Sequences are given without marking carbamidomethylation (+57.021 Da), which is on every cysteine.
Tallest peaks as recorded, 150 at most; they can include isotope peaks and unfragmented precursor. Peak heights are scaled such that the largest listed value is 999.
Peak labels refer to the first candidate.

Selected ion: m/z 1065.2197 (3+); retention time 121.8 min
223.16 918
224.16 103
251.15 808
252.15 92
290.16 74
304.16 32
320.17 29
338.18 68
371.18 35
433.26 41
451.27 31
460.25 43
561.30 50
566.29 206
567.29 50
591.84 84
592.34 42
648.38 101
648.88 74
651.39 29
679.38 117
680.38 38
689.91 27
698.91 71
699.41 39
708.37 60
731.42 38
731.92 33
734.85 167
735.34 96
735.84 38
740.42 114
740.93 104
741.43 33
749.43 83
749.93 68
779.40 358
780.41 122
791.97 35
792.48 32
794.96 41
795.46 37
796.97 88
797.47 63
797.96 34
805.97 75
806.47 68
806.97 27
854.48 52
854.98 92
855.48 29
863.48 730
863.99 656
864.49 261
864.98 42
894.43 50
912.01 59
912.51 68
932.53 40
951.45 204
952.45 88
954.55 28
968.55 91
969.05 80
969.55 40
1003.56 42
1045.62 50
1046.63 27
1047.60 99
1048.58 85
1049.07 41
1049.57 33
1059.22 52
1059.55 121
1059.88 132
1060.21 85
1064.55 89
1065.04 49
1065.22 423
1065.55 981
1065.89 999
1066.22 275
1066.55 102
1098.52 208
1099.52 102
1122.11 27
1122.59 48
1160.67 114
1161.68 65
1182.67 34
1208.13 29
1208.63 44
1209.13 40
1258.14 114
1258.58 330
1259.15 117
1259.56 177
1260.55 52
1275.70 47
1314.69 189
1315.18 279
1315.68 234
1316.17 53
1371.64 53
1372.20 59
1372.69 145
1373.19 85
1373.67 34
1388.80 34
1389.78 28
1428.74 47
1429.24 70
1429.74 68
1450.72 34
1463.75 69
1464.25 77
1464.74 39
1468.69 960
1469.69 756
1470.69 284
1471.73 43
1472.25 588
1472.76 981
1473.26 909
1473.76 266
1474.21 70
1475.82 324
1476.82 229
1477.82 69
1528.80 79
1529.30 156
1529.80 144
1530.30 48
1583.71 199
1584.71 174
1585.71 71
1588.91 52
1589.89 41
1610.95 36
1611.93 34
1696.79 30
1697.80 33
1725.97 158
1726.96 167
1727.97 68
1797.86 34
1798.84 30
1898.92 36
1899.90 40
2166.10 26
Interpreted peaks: a_2 223.16 | a_2 13C 224.16 | b_2 251.15 | b_2 13C 252.15 | y_2 304.16 | b_3-H2O 320.17 | b_3 338.18 | int PIC 371.18 | b_4-H2O 433.26 | b_4 451.27 | y_4 460.25 | y_5 561.30 | b_5 566.29 | b_5 13C 567.29 | b_10 2+ 591.84 | b_10 2+ 13C 592.34 | b_11 2+ 648.38 | b_11 2+ 13C 648.88 | a_6 651.39 | b_6 679.38 | b_6 13C 680.38 | b_12-H2O 2+ 689.91 | b_12 2+ 698.91 | b_12 2+ 13C 699.41 | y_6 708.37 | y_13 2+ 734.85 | y_13 2+ 13C 735.34 | y_13 2+ 13C2 735.84 | b_13-H2O 2+ 740.42 | b_13-H2O 2+ 13C 740.93 | b_13-H2O 2+ 13C2 741.43 | b_13 2+ 749.43 | b_13 2+ 13C 749.93 | y_7 779.40 | y_7 13C 780.41 | b_14-H2O 2+ 796.97 | b_14-H2O 2+ 13C 797.47 | b_14 2+ 805.97 | b_14 2+ 13C 806.47 | b_14 2+ 13C2 806.97 | b_15-H2O 2+ 854.48 | b_15-NH3 2+ 854.98 | b_15-NH3 2+ 13C 855.48 | b_15 2+ 863.48 | b_15 2+ 13C 863.99 | b_15 2+ 13C2 864.49 | y_8 894.43 | b_16 2+ 912.01 | b_16 2+ 13C 912.51 | b_8 932.53 | y_9 951.45 | y_9 13C 952.45 | b_17 2+ 968.55 | b_17 2+ 13C 969.05 | b_17 2+ 13C2 969.55 | b_9 1045.62 | prec-H2O 3+ 1059.22 | prec-NH3 3+ 1059.55 | prec-NH3 3+ 13C 1059.88 | prec-NH3 3+ 13C2 1060.21 | prec 3+ 1065.22 | prec 3+ 13C 1065.55 | prec 3+ 13C2 1065.89 | prec 3+ 13C3 1066.22 | y_10 1098.52 | y_10 13C 1099.52 | b_19 2+ 1122.11 | b_10 1182.67 | b_21 2+ 1208.13 | b_21 2+ 13C 1208.63 | b_21 2+ 13C2 1209.13 | y_22 2+ 1258.14 | y_23 2+ 1314.69 | y_23 2+ 13C 1315.18 | y_23 2+ 13C2 1315.68 | y_12 1371.64 | y_24 2+ 1372.20 | y_24 2+ 13C 1372.69 | y_24 2+ 13C2 1373.19 | y_25 2+ 1428.74 | y_25 2+ 13C 1429.24 | y_25 2+ 13C2 1429.74 | y_26-NH3 2+ 1463.75 | y_26-NH3 2+ 13C 1464.25 | y_26-NH3 2+ 13C2 1464.74 | y_13 1468.69 | y_13 13C 1469.69 | y_13 13C2 1470.69 | y_26 2+ 1472.25 | y_26 2+ 13C 1472.76 | y_26 2+ 13C2 1473.26 | y_26 2+ 13C3 1473.76 | y_27 2+ 1528.80 | y_27 2+ 13C 1529.30 | y_27 2+ 13C2 1529.80 | y_27 2+ 13C3 1530.30 | y_14 1583.71 | y_14 13C 1584.71 | y_14 13C2 1585.71 | b_14 1610.95 | y_15 1696.79 | y_15 13C 1697.80 | b_15 1725.97 | b_15 13C 1726.96 | b_15 13C2 1727.97 | y_16 1797.86
Rank 1: HISLDIPRLHLTTIDPICFGDAFTGVER
Confidence: 0.99
Modifications: only the fixed ones
Elemental formula: C143H225N39O42S
Calculated monoisotopic mass: 3192.6390 Da
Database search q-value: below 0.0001
Observed mass: 3192.637 Da

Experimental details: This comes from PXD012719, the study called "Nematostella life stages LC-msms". The sample under study is from Nematostella vectensis. Protease for the digest: trypsin. Tandem mass spectra were obtained on Q Exactive by means of HCD fragmentation.